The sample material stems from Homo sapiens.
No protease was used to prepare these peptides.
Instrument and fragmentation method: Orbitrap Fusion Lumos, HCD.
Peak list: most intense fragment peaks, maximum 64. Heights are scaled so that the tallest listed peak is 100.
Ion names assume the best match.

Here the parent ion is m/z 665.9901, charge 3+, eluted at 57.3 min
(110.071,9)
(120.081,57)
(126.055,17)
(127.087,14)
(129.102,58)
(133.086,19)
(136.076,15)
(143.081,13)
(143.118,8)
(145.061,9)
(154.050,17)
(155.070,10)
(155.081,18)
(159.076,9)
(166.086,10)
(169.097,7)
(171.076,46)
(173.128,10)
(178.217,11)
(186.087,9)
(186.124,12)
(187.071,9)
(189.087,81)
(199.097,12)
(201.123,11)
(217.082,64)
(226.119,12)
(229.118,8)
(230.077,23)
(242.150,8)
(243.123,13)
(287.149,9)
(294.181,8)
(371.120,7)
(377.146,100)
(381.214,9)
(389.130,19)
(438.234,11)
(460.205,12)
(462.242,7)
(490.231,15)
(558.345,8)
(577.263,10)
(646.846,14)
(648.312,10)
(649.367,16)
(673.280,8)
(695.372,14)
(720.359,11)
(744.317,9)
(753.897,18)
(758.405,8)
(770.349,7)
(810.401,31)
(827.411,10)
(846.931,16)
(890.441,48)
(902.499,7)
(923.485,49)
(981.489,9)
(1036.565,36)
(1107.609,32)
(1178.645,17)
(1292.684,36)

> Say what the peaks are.
* 166.086 = y1
* 294.181 = y2
* 695.372 = y6
* 810.401 = y7
* 923.485 = y8
* 462.242 = y8²⁺
* 1036.565 = y9
* 1107.609 = y10
* 1178.645 = y11
* 1292.684 = y12
* 646.846 = y12²⁺
* 753.897 = y14²⁺
* 846.931 = y16²⁺
* 890.441 = y17²⁺
* 217.082 = b2
* 189.087 = a2
* 143.081 = internal-AA
* 145.061 = internal-SG
* 159.076 = internal-GE-CO
* 186.087 = internal-NA
* 186.124 = internal-GK
* 187.071 = internal-GE
* 201.123 = internal-LD-CO
* 229.118 = internal-LD
* 389.130 = internal-SGED
* 120.081 = imm F

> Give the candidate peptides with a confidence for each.
SESGEDVNAAILDESGKKF (99%)

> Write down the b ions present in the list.
b2.

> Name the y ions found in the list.
y1, y2, y6, y7, y8, y9, y10, y11, y12, y14, y16 and y17.

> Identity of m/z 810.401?
The ion y7 gives the peak at m/z 810.401; it corresponds to the last 7 residues (DESGKKF), charge 1+.